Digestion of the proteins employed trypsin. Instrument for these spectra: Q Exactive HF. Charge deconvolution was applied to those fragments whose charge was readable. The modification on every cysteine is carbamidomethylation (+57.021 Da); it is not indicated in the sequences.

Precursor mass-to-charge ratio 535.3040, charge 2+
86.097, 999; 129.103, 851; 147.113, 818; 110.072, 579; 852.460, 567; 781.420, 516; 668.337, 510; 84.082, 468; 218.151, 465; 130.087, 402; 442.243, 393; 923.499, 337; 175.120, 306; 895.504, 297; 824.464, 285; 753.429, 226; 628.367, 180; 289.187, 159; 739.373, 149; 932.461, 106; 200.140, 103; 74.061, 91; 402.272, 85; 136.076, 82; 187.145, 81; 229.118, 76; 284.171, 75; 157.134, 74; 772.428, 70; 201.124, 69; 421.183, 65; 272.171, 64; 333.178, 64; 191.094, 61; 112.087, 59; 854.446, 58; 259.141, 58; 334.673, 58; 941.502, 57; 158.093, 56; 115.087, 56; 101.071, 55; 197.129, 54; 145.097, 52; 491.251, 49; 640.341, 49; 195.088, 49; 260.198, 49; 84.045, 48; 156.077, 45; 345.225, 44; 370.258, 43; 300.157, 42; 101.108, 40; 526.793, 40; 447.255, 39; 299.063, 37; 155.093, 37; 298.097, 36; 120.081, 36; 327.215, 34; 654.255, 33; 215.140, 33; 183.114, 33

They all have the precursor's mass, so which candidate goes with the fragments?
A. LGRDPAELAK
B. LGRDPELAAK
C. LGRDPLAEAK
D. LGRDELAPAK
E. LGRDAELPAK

Choose B, LGRDPELAAK. b and y ions matched in the spectrum: 8 for A, 12 for B, 7 for C, 7 for D and 7 for E.

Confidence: 99%
What each peak is: imm E-H2O 84.045, imm K-NH3 84.082, imm L/I 86.097, imm K 101.108, imm R-NH3 112.087, y1-H2O 129.103, y1-NH3 130.087, y1 147.113, y2-H2O 200.140, y2-NH3 201.124, y2 218.151, y3 289.187, b3 327.215, b6++ 334.673, y4 402.272, b4 442.243, precursor-NH3++ 526.793, y6 628.367, a6 640.341, b6 668.337, a7 753.429, b7 781.420, a8 824.464, b8 852.460, a9 895.504, b9 923.499